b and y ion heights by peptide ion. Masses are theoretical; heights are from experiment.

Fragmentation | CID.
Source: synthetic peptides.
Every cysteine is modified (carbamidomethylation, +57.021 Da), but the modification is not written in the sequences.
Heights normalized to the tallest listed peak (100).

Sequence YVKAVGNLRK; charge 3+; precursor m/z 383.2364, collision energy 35
147.113=2 (y1+),
263.139=9 (b2+),
265.674=3 (y4++),
294.185=11 (y5++),
303.214=3 (y2+),
343.719=6 (y6++),
366.706=1 (b7++),
416.298=6 (y3+),
443.285=100 (y8++),
462.271=3 (b4+),
492.819=25 (y9++),
501.298=8 (b9++),
530.341=3 (y4+),
561.340=2 (b5+),
587.362=12 (y5+),
618.361=1 (b6+),
686.431=4 (y6+),
757.468=7 (y7+)

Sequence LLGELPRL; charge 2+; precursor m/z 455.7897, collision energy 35
227.175=27 (b2+),
385.256=23 (y3+),
390.242=8 (b7++),
399.248=8 (y7++),
413.239=12 (b4+),
498.340=15 (y4+),
526.324=8 (b5+),
684.404=100 (y6+)

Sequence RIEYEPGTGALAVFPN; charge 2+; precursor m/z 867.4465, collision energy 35
377.182=43 (y3+),
399.235=2 (b3+),
476.250=3 (y4+),
537.764=2 (b10++),
547.287=5 (y5+),
562.298=4 (b4+),
594.306=4 (b11++),
629.825=16 (b12++),
660.372=4 (y6+),
679.359=53 (b13++),
691.341=46 (b5+),
731.409=2 (y7+),
752.893=100 (b14++),
788.394=5 (b6+),
801.420=21 (b15++),
845.415=4 (b7+),
946.463=7 (b8+),
1003.484=3 (b9+),
1043.552=39 (y11+),
1074.521=9 (b10+),
1172.595=3 (y12+),
1187.605=17 (b11+),
1258.643=18 (b12+),
1357.711=95 (b13+),
1504.779=84 (b14+)

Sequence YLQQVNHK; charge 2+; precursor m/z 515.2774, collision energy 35
147.113=3 (y1+),
249.145=85 (y4++),
277.155=39 (b2+),
284.172=10 (y2+),
377.204=39 (y6++),
398.215=37 (y3+),
405.213=28 (b3+),
433.746=53 (y7++),
497.283=57 (y4+),
533.272=11 (b4+),
625.342=56 (y5+),
632.340=14 (b5+),
746.383=4 (b6+),
753.400=100 (y6+),
866.484=5 (y7+),
883.442=15 (b7+)

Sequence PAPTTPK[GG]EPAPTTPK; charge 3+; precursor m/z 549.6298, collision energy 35
169.097=8 (b2+),
244.166=3 (y2+),
272.160=4 (y5++),
345.213=2 (y3+),
356.205=38 (y7++),
367.198=3 (b4+),
404.222=1 (b7++),
446.261=1 (y4+),
468.245=37 (b5+),
468.743=73 (b8++),
517.269=2 (b9++),
541.796=1 (y9++),
543.314=20 (y5+),
565.298=2 (b6+),
590.322=42 (y10++),
614.351=3 (y6+),
640.846=7 (y11++),
691.370=2 (y12++),
702.362=2 (b13++),
711.404=83 (y7+),
739.896=100 (y13++),
775.415=6 (y14++),
807.436=4 (b7+),
840.446=13 (y8+),
936.479=15 (b8+)

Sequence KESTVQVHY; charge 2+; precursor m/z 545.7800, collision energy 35
182.081=2 (y1+),
223.616=1 (b4++),
258.145=7 (b2+),
273.150=3 (b5++),
319.140=42 (y2+),
337.179=1 (b6++),
345.177=2 (b3+),
418.208=13 (y3+),
446.225=9 (b4+),
455.243=100 (b8++),
546.267=2 (y4+),
645.336=11 (y5+),
673.352=11 (b6+),
746.383=10 (y6+),
772.420=59 (b7+),
833.415=60 (y7+),
909.479=5 (b8+),
962.458=57 (y8+)

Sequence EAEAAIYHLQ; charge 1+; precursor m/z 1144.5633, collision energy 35
397.219=12 (y3+),
472.204=1 (b5+),
560.283=16 (y4+),
585.288=4 (b6+),
673.367=7 (y5+),
744.404=5 (y6+),
748.351=7 (b7+),
815.441=9 (y7+),
885.410=50 (b8+),
944.484=4 (y8+),
998.494=100 (b9+),
1015.521=4 (y9+)

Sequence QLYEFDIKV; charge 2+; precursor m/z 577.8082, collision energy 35
242.150=20 (b2+),
246.181=40 (y2+),
359.265=80 (y3+),
457.237=40 (y7++),
474.292=80 (y4+),
519.269=40 (b8++),
621.361=100 (y5+),
750.403=40 (y6+),
796.351=40 (b6+),
913.467=60 (y7+)

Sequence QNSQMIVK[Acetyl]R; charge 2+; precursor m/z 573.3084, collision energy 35
175.119=14 (y1+),
243.109=7 (b2+),
330.141=4 (b3+),
345.224=65 (y2+),
408.742=5 (y6++),
444.293=100 (y3+),
452.258=13 (y7++),
458.199=5 (b4+),
486.253=1 (b8++),
509.279=4 (y8++),
557.377=54 (y4+),
589.240=7 (b5+),
688.417=26 (y5+),
702.324=15 (b6+),
801.392=14 (b7+),
816.476=7 (y6+),
903.508=20 (y7+),
971.498=17 (b8+),
1017.551=3 (y8+)

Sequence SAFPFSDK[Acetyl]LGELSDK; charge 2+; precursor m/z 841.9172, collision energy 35
349.172=2 (y3+),
462.256=3 (y4+),
591.298=1 (y5+),
637.298=1 (b6+),
648.320=9 (y6+),
689.348=100 (y12++),
761.404=4 (y7+),
762.883=38 (y13++),
922.430=2 (b8+),
931.509=3 (y8+),
1035.515=5 (b9+),
1046.536=4 (y9+),
1133.568=7 (y10+),
1221.579=3 (b11+),
1280.637=2 (y11+),
1334.663=3 (b12+),
1377.690=14 (y12+)

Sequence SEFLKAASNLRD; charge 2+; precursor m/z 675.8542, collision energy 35
217.082=8 (b2+),
290.146=2 (y2+),
364.150=34 (b3+),
403.230=2 (y3+),
437.741=13 (y8++),
477.234=11 (b4+),
494.283=6 (y9++),
517.273=6 (y4+),
531.285=2 (b10++),
567.817=37 (y10++),
604.305=22 (y5+),
605.329=8 (b5+),
609.336=23 (b11++),
632.338=4 (y11++),
746.379=100 (y7+),
747.404=37 (b7+),
834.436=2 (b8+),
874.474=45 (y8+),
948.479=1 (b9+),
987.558=10 (y9+),
1061.563=1 (b10+),
1134.627=2 (y10+)

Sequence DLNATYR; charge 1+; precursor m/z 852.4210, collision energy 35
338.182=2 (y2+),
343.161=2 (b3+),
414.198=2 (b4+),
510.267=3 (y4+),
515.246=2 (b5+),
624.310=3 (y5+),
678.309=3 (b6+),
737.394=100 (y6+)

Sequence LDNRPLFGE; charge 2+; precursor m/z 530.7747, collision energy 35
205.082=34 (y2+),
229.118=13 (b2+),
343.161=5 (b3+),
352.150=31 (y3+),
355.203=2 (b6++),
416.719=5 (y7++),
428.737=37 (b7++),
457.248=35 (b8++),
465.234=32 (y4+),
474.233=13 (y8++),
499.262=61 (b4+),
562.287=48 (y5+),
596.315=3 (b5+),
709.399=73 (b6+),
718.388=11 (y6+),
832.431=39 (y7+),
856.468=100 (b7+),
913.489=24 (b8+),
947.458=11 (y8+)

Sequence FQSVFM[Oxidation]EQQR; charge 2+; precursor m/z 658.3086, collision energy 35
276.134=34 (b2+),
303.178=5 (y2+),
363.166=8 (b3+),
427.695=4 (y6++),
431.236=8 (y3+),
462.235=4 (b4+),
520.745=3 (y8++),
560.279=14 (y4+),
584.774=4 (y9++),
609.303=4 (b5+),
707.314=17 (y5+),
756.339=3 (b6+),
854.383=64 (y6+),
885.381=4 (b7+),
953.451=20 (y7+),
1013.440=4 (b8+),
1040.483=100 (y8+),
1141.498=6 (b9+)